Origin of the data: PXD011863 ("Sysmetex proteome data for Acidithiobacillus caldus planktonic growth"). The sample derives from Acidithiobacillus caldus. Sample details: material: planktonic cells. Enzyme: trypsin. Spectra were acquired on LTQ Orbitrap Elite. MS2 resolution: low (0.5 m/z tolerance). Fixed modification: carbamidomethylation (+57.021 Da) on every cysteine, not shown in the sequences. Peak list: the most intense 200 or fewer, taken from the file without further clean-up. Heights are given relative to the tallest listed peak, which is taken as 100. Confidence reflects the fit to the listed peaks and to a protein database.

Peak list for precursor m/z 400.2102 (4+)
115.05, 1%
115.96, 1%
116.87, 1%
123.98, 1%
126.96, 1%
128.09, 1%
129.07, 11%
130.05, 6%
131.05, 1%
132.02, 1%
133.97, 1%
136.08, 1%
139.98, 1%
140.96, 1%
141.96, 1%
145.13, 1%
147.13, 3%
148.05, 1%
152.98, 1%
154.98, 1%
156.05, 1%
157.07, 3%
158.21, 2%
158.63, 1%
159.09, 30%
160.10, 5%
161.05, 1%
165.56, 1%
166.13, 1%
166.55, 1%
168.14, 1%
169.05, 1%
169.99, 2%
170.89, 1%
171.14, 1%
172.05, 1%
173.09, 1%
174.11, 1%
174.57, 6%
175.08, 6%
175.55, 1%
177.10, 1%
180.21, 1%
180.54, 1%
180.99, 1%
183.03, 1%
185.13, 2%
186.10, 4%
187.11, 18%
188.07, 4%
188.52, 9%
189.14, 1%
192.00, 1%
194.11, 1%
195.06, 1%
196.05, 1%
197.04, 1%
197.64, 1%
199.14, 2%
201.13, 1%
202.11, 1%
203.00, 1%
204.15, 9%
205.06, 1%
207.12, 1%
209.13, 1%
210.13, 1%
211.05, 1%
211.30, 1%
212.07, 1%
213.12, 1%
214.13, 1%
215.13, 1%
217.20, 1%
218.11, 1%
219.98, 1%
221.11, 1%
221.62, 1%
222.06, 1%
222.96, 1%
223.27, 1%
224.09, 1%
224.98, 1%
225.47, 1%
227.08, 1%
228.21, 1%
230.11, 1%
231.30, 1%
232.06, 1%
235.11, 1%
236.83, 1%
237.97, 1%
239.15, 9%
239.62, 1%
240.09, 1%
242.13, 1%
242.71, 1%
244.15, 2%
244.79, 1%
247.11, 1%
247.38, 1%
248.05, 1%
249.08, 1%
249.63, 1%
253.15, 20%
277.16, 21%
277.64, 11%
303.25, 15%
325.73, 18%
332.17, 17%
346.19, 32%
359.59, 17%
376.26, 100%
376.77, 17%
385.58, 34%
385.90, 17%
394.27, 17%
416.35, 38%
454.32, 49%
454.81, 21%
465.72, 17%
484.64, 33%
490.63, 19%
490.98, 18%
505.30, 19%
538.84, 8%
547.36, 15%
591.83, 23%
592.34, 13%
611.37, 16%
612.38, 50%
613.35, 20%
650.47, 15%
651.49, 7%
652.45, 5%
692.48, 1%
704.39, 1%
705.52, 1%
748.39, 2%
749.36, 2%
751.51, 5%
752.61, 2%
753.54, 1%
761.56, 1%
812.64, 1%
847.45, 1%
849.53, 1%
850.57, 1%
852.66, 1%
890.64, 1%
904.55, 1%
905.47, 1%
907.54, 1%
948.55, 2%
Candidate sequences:
  QQHE(-18.01)WGVTPHLVGK	90%
Molecular formula: C73H108N22O19
Precursor mass error: -2.8 ppm
Matched intensity: 56%
Bond coverage: 11 of 13
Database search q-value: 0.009
Peak assignments: [(376.26, "y7(2+)"), (454.32, "y9(2+)"), (416.35, "y4"), (346.19, "b5(2+)"), (159.09, "immonium W"), (591.83, "b10(2+)"), (277.16, "y5(2+)"), (253.15, "b4(2+)"), (505.30, "b4"), (490.98, "y13(3+)"), (187.11, "y2-NH3"), (325.73, "y6(2+)"), (465.72, "b8-H2O(2+) or b12(3+)"), (394.27, "b3"), (650.47, "y6"), (303.25, "y3"), (547.36, "y10(2+)"), (129.07, "y1-H2O or b2(2+)"), (204.15, "y2"), (239.15, "b2-H2O"), (651.49, "y6 M+1"), (751.51, "y7"), (186.10, "y2-H2O"), (147.13, "y1"), (752.61, "y7 M+1")]